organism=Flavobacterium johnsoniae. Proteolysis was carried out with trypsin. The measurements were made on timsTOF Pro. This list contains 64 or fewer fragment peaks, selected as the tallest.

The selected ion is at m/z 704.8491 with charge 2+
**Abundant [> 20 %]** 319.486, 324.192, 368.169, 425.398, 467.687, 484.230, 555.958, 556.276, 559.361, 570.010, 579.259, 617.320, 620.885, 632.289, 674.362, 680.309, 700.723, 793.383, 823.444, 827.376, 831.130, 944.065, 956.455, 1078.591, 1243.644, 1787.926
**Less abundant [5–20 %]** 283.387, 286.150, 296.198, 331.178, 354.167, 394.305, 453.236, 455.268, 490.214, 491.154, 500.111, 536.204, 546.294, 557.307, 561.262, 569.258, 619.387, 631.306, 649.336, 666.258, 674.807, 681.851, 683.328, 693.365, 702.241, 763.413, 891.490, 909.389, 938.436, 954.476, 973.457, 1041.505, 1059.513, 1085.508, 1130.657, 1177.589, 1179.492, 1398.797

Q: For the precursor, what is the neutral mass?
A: It comes to 1407.684 Da, via (m/z − 1.00728) × 2.

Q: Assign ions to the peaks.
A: 579.259 is y5, 680.309 is y6 +T, 793.383 is y7 +I, 956.455 is y8 +Y, 1085.508 is y9 +E, 649.336 is y11 2+ +LV, 324.192 is b3 +(-17.03)-QLV, 453.236 is b4 +E, 938.436 is y8-H2O, 296.198 is a3

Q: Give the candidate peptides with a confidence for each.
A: (-17.03)-QLVEYITGMDTR 99%

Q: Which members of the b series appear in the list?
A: b3 and b4.

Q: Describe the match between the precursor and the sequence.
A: The error is +9.4 ppm, given a calculated m/z of 704.8425.